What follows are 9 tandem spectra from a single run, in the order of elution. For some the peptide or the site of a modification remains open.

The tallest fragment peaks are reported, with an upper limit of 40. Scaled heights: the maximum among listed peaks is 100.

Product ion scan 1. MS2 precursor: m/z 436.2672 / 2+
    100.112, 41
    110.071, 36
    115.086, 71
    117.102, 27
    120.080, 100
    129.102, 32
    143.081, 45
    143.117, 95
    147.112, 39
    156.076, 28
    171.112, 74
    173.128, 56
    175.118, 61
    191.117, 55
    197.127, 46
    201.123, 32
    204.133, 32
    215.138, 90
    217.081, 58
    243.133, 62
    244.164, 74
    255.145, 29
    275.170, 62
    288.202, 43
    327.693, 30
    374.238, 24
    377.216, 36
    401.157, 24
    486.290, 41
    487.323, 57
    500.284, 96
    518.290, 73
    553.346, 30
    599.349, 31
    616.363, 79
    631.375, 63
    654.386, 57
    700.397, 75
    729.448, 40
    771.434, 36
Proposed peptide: AAIELVAGK [99%]
Precursor mass error: +2.7 ppm; Cleavage: one end was not made by the enzyme
Annotation:
ion	m/z
y1	147.112
y2	204.133
y3	275.170
y4	374.238
y5	487.323
y5 2+	244.164
y6	616.363
y7	729.448
b2	143.081
y1-H2O	129.102
a2	115.086

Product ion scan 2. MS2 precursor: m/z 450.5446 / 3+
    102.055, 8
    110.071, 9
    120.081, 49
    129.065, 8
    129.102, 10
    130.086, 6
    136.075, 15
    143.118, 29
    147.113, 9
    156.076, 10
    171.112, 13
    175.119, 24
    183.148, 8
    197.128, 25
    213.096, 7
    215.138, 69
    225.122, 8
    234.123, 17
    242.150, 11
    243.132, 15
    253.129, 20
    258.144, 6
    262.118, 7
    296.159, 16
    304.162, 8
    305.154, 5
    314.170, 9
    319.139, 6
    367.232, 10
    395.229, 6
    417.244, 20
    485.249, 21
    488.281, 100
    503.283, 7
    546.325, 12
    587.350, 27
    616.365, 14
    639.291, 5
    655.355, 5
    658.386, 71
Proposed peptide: NENHVFPDAIGH [30%]; else something unlisted [70%]
Annotation:
ion	m/z
y1	156.076
y2	213.096
y6 2+	305.154
immonium E	102.055
immonium H	110.071
immonium F	120.081

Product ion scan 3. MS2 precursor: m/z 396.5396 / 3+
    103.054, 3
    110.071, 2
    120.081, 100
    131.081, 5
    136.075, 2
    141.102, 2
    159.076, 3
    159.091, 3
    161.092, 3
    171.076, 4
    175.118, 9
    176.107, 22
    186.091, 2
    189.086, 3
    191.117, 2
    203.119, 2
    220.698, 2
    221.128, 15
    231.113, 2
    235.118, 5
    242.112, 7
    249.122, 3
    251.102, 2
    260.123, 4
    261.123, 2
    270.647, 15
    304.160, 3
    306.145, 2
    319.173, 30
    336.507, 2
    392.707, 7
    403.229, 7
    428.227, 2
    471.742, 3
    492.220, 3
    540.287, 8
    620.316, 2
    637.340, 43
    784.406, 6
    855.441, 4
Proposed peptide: not identified

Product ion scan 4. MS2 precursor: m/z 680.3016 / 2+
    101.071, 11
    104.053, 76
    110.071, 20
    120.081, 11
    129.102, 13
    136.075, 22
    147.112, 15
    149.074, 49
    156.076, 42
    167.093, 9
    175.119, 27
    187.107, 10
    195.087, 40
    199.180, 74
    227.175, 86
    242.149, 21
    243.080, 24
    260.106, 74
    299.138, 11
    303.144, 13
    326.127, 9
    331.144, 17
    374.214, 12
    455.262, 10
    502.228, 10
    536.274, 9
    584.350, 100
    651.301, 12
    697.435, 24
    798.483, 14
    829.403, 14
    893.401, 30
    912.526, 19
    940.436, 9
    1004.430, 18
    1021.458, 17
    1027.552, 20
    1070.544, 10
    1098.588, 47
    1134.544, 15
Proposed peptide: GHMNNVSSVMFH [50%]; else something unlisted [50%]
Annotation:
ion	m/z
y1	156.076
y2	303.144
b2	195.087
b3	326.127
a2	167.093
immonium M	104.053
immonium H	110.071
immonium F	120.081

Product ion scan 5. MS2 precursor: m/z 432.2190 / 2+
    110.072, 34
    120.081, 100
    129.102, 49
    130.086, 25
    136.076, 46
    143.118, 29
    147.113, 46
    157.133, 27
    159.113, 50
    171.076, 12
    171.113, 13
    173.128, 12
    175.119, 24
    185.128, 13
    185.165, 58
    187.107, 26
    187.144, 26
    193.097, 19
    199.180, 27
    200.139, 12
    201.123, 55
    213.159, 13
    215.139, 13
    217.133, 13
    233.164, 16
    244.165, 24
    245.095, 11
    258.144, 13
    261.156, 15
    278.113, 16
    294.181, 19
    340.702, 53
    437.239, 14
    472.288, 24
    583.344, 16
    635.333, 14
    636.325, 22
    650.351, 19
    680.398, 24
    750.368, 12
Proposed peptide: PM[Oxidation]IDFPK [40%]; else something unlisted [60%]
Annotation:
ion	m/z
y1	147.113
y2	244.165
b2	245.095
y1-H2O	129.102
y1-NH3	130.086
b3-CH4SO	294.181
immonium F	120.081

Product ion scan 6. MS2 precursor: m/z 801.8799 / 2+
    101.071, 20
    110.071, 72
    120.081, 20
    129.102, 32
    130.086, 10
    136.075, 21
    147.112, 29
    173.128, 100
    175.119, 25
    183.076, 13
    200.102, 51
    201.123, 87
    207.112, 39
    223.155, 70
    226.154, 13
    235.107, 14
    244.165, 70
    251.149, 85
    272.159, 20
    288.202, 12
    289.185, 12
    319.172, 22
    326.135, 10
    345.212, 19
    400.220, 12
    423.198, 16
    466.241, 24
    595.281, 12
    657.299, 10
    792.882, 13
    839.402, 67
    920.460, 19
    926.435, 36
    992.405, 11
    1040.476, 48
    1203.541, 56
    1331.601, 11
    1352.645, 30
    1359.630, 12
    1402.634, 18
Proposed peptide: TVAQYNSPFEFSGR [99%]
Precursor mass error: -1.4 ppm; Cleavage: one end was not made by the enzyme
Annotation:
ion	m/z
y1	175.119
y3	319.172
y4	466.241
y5	595.281
y7	839.402
y8	926.435
y9	1040.476
y10	1203.541
y11	1331.601
y12	1402.634
b2	201.123
b3	272.159
b4	400.220
y11-H2O 2+	657.299
a2	173.128
a3	244.165
int(AQ)	200.102
int(FS-CO)	207.112
int(FS)	235.107
immonium Q	101.071
immonium F	120.081
immonium Y	136.075

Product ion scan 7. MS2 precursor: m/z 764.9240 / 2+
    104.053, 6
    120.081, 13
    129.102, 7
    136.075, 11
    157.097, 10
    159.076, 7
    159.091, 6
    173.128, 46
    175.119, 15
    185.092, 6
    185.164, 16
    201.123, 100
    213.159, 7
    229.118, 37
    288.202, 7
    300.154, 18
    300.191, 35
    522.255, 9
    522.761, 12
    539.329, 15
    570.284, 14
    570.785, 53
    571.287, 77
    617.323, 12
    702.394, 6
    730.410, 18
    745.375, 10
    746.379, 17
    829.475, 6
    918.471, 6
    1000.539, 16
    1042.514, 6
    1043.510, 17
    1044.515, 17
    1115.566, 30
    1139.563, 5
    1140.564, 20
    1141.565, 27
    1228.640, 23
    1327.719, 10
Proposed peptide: TVVIDGNVIAEEIR selected as M+1 [99%]
Annotation:
ion	m/z
y1	175.119
y2	288.202
y5	617.323
y6	730.410
y7	829.475
y9	1000.539
y10	1115.566
y11	1228.640
y12	1327.719
b2	201.123
b3	300.191
a2	173.128
int(VI-CO)	185.164
int(VI)	213.159
int(ID)	229.118

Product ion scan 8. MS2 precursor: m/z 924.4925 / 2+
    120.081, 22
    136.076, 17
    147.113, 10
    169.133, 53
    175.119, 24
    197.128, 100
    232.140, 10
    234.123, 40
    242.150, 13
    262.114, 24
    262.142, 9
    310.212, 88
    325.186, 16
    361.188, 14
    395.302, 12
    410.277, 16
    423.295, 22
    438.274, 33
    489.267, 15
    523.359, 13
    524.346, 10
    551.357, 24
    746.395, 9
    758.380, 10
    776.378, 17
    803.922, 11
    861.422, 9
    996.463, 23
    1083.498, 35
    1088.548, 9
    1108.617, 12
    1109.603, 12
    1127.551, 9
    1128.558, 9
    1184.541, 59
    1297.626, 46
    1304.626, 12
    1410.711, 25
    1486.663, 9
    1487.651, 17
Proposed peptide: AGIPVIITSGYSAENIDK [99%]
Precursor mass error: +1.5 ppm; Cleavage: one end was not made by the enzyme
Annotation:
ion	m/z
y1	147.113
y2	262.142
y4	489.267
y7	776.378
y9	996.463
y10	1083.498
y11	1184.541
y12	1297.626
y13	1410.711
y15 2+	803.922
b3	242.150
b5	438.274
b6	551.357
y7-H2O	758.380
y14-H2O 2+	746.395
a5	410.277
a6	523.359
int(IPV)	310.212
int(IPVI)	423.295
int(PVIIT)	524.346
immonium Y	136.076

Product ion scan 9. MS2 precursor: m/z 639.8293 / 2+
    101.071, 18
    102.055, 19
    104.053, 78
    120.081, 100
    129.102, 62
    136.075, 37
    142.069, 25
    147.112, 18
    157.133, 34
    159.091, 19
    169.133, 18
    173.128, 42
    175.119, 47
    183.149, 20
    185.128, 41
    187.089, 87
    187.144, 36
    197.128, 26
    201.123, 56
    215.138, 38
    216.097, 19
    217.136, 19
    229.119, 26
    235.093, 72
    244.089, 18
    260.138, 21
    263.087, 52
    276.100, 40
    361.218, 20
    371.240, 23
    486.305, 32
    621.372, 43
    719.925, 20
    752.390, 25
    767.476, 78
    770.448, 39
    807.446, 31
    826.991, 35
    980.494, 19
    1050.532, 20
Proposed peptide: IDDQWFISVR [99%]
Precursor mass error: +2.8 ppm; Cleavage: one end was not made by the enzyme
Annotation:
ion	m/z
y1	175.119
y3	361.218
y5	621.372
y6	807.446
y8	1050.532
b2	229.119
a2	201.123
immonium Q	101.071
immonium F	120.081
immonium W	159.091

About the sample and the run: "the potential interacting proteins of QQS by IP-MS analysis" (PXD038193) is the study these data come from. The sample material stems from Arabidopsis thaliana. The study looks for proteins that interact with QQS in Arabidopsis anthers at flower stages 12-15. Anthers from plants overexpressing tagged QQS (35S:QQS-Flag or 35S:QQS-GFP) and from wild type were immunoprecipitated with anti-FLAG or anti-GFP and analysed by MS. Wild type serves as the background control for each tag. Sample conditions: material: anthers; time: flower stage 12-15; genotype: wild type; extract: anti-FLAG immunoprecipitation. Cleaved with trypsin. For these measurements the instrument was LTQ and fragmentation was done by HCD.